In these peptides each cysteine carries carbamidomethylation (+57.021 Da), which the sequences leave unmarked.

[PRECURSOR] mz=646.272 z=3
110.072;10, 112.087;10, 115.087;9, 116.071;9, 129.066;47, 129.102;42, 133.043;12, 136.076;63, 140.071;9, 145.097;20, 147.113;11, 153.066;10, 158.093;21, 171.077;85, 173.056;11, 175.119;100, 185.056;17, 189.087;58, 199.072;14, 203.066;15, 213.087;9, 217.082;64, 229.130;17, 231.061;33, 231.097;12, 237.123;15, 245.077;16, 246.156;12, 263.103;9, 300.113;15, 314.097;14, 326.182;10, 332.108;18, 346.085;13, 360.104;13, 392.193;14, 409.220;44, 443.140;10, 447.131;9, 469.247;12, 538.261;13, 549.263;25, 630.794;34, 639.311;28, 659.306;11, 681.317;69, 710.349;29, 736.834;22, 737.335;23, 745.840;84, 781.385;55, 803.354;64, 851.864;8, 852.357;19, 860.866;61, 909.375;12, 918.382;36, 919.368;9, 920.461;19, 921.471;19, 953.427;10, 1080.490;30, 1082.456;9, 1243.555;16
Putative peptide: TDDDETYCRAATEYAR
Est. probability: 99%
Molecular formula: C78H117N23O33S
Share of listed intensity explained: 76%
Bonds covered: 15 of 15
Neutral mass: 1935.794 Da
Stretches of unproven order: none
Marked peaks: R-NH3 immonium (112.087) | C(cam) immonium (133.043) | Y immonium (136.076) | y1-NH3 (158.093) | y1 (175.119) | a2 (189.087) | b2-H2O (199.072) | internal-DD-CO (203.066) | internal-ET-H2O (213.087) | b2 (217.082) | y2-NH3 (229.130) | internal-DD (231.061) | internal-ET (231.097) | internal-DE (245.077) | y2 (246.156) | b3-H2O (314.097) | b3 (332.108) | internal-DDE (360.104) | y3-NH3 (392.193) | y3 (409.220) | b4 (447.131) | y8²⁺ (469.247) | y4 (538.261) | y9²⁺ (549.263) | y10²⁺ (630.794) | y5 (639.311) | y11²⁺ (681.317) | y6 (710.349) | y12-H2O²⁺ (736.834) | y12-H2O²⁺ iso1 (737.335) | y12²⁺ (745.840) | y7 (781.385) | y13²⁺ (803.354) | y14-H2O²⁺ (851.864) | y14-NH3²⁺ (852.357) | y14²⁺ (860.866) | y15-H2O²⁺ (909.375) | y15²⁺ (918.382) | y8-NH3 (920.461) | y8-NH3 iso1 (921.471) | y9-NH3 (1080.490) | y10-NH3 (1243.555)

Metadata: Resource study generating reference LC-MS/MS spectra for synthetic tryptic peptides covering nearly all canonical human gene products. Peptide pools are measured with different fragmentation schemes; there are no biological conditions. The technique used to fragment the peptides was HCD. The peptides are synthetic standards.